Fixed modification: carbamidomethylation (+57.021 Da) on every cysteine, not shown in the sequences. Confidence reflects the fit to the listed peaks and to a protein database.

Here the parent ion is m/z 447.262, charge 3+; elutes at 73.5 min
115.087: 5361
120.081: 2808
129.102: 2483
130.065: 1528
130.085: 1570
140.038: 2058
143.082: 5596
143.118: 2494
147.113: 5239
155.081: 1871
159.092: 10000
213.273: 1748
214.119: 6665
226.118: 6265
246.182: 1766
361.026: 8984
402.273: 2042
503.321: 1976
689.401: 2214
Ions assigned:
115.087: a2
129.102: y1-18
130.085: y1-17
143.082: b2
147.113: y1
155.081: internal PG
159.092: imm(W)
214.119: b3
226.118: internal PGA
246.182: y2
402.273: y4
503.321: y5
689.401: y6
Putative peptide: AAAVPGALWTGVVK
Confidence in the match: toss-up
Other contenders: AAAVPGAIWTGVVK - toss-up
The sequence fits with Ile and with Leu.

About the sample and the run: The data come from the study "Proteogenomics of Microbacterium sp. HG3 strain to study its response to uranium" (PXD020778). The sample derives from Microbacterium sp. Sample conditions: strain: HG3. The digesting enzyme was trypsin. Note that the instrument was Q Exactive HF.